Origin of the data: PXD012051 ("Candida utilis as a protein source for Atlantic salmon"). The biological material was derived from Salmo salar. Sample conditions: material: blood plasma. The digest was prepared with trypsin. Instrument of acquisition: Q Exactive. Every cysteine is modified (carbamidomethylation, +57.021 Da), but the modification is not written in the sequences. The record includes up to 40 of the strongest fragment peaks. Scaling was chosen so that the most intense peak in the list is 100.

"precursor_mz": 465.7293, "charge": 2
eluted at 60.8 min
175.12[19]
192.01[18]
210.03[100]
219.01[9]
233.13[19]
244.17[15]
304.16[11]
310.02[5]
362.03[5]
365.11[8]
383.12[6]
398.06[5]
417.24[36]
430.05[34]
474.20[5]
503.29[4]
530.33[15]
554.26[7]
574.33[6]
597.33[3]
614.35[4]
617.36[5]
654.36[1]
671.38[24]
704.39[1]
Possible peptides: {"[Gln->pyro-Glu]-QDSSILER": "99%"}
Modified residues: cyclisation to pyroglutamate on the N-terminus
Molecular formula: C38H63N11O16
Bond coverage: 6 of 7
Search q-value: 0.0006
From protein: Vitamin K-dependent protein S isoform X1 (LOC106612582, A0A1S3SYC9)
Protein's organism: Salmo salar
Order taken from the database: Q1-D2
Fragment assignments:
ion	m/z
y1	175.12
y2	304.16
b4-H2O	383.12
y3	417.24
y4	530.33
y5	617.36
y6	704.39